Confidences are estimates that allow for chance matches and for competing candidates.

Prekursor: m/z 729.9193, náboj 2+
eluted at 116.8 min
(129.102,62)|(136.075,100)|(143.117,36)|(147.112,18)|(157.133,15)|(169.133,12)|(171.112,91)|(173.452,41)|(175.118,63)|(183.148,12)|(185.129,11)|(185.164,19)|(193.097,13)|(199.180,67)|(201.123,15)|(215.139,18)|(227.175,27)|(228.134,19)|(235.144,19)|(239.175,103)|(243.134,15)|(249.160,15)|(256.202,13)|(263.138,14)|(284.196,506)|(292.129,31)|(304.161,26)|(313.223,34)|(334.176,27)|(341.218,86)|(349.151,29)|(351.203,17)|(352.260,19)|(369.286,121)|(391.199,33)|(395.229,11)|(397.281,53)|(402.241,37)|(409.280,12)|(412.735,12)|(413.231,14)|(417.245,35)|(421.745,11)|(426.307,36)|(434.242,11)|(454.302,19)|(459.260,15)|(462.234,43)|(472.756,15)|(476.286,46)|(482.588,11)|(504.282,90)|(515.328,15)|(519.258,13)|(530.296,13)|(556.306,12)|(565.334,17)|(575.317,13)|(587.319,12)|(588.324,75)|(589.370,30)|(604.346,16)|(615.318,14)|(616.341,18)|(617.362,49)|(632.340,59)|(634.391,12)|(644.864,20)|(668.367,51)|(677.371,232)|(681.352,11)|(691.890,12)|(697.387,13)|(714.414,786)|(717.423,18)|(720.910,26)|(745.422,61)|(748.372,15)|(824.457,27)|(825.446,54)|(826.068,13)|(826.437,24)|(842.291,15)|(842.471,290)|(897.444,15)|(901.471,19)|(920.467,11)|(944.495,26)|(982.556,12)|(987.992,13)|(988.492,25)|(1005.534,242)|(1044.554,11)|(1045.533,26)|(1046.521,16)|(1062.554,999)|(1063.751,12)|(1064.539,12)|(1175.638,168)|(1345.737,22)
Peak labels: 175.118 y1 +R, 304.161 y2 +E, 417.245 y3 +L, 714.414 y6 +PSL, 1005.534 y8 +YQ, 1062.554 y9 +G, 1175.638 y10 +I, 588.324 y10^2, 644.864 y11^2 +L, 1345.737 y12 +G, 171.112 b2 +IG, 284.196 b3 +L, 397.281 b4 +I, 454.302 b5 +G, 617.362 b6 +Y, 745.422 b7 +Q, 842.471 b8 +P, 697.387 y6-17, 412.735 y7-18^2, 1044.554 y9-18, 1045.533 y9-17, 824.457 b8-18, 825.446 b8-17, 143.117 a2, 256.202 a3, 369.286 a4, 426.307 a5, 589.370 a6, 717.423 a7, 720.910 precursor-18^2, 199.180 int(LI-28), 201.123 int(SL), 215.139 int(LE-28), 227.175 int(LI), 243.134 int(LE), 292.129 int(YQ), 334.176 int(IGY), 341.218 int(GLIG), 349.151 int(GYQ), 462.234 int(IGYQ), 136.075 Imm-Y
Candidate: IGLIGYQPSLLER
P(correct): 99%
Modified residues: none
Monoisotopic mass: 1457.8242 Da
Intensity explained: 75%
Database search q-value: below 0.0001
Measured neutral mass: 1457.824 Da
Order taken from the database: S9-L10

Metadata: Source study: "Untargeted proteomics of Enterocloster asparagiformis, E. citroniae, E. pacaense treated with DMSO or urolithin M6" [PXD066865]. Sample conditions: material: cell lysate; treatment: vehicle (DMSO); time: 4 h. Proteins were digested with trypsin. Which instrument? Orbitrap Fusion.